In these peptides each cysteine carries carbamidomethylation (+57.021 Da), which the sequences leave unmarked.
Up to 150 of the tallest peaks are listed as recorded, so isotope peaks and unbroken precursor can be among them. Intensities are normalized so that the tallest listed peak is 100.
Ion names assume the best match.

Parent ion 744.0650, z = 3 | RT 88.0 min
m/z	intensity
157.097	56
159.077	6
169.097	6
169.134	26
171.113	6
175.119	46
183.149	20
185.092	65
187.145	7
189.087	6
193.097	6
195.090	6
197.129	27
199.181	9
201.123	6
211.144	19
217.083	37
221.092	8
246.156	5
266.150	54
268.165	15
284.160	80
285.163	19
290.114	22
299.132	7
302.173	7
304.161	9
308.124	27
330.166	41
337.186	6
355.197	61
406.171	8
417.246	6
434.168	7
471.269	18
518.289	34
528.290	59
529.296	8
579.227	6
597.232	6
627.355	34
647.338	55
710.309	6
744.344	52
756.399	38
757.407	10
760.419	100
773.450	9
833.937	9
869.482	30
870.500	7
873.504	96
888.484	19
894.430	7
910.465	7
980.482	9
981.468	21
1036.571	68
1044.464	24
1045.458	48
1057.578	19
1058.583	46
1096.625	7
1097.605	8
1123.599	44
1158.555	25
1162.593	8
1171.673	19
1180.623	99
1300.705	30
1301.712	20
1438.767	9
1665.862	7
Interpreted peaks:
ion	m/z
y1+	175.119
y2+	246.156
y5+	471.269
y6+	528.290
y7+	627.355
y8+	756.399
y9+	869.482
y11+	1096.625
y13+	1300.705
y16+	1665.862
b2+	185.092
b3+	284.160
b4+	355.197
b3-H2O+	266.150
b4-H2O+	337.186
a2+	157.097
int PVA	268.165
b3+ isotope	285.163
y6+ isotope	529.296
y8+ isotope	757.407
y13+ isotope	1301.712
Putative peptide: SPVAPLPMHGFNLLEVGPAGAR (99%)
Theoretical neutral mass: 2229.1728 Da; Precursor error: +0.1 ppm; Intensity explained: 36%
Likely also present: SGYGSYLLETLER (2+), giving y2+ 304.161, b3+ 308.124, y3+ 417.246, y4+ 518.289, y5+ 647.338, y6+ 760.419, y7+ 873.504, y8+ 1036.571, y9+ 1123.599, y10+ 1180.623

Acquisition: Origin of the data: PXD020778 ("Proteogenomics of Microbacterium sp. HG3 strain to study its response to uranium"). Material from Microbacterium sp. was analysed. Recorded for this sample: strain: HG3. Enzyme: trypsin. The mass spectrometer was Q Exactive HF.